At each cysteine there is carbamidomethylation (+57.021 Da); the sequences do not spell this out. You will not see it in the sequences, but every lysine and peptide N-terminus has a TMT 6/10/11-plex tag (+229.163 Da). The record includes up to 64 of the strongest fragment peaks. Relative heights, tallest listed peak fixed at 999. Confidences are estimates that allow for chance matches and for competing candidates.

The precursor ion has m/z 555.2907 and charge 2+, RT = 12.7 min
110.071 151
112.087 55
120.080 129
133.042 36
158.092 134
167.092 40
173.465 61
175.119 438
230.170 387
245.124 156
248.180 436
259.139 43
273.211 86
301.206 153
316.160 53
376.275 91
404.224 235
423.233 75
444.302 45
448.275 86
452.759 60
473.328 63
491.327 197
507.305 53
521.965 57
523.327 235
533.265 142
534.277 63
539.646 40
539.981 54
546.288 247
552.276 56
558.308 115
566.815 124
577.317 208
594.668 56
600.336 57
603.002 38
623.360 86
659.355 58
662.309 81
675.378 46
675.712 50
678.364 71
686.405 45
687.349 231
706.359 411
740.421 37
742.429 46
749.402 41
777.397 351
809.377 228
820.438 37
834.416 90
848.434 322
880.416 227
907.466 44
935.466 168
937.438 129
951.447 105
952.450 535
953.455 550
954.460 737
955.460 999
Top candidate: AFEEAASR (prob. 0.99)
Formula: C45[13C]4H77N12[15N]O16
Cleavages seen: 7 of 7
Organism: Chaetomium thermophilum
Precursor neutral mass: 1108.567 Da
Explained peaks: 175.119 y1+ +R, 404.224 y4+ +AAS, 533.265 y5+ +E, 662.309 y6+ +E, 809.377 y7+ +F, 301.206 b1+ +A, 448.275 b2+ +F, 577.317 b3+ +E, 706.359 b4+ +E, 777.397 b5+ +A, 848.434 b6+ +A, 935.466 b7+ +S, 158.092 y1-NH3+, 245.124 y2-NH3+, 316.160 y3-NH3+, 273.211 a1+, 678.364 a4+, 749.402 a5+, 820.438 a6+, 907.466 a7+, 546.288 prec-H2O++, 112.087 imm. R-NH3, 120.080 imm. F, 230.170 cleaved tag

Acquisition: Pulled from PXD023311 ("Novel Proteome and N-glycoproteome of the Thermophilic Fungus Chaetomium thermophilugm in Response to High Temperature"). This one is from Thermochaetoides thermophila. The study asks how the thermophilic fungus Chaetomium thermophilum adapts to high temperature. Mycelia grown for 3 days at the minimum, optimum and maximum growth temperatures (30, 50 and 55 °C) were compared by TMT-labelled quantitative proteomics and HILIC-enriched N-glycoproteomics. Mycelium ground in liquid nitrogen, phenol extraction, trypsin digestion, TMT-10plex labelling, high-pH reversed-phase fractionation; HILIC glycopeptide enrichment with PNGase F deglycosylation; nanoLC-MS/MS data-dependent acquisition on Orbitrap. Enzyme: trypsin. Mass spectrometer Q Exactive Plus, fragmentation HCD.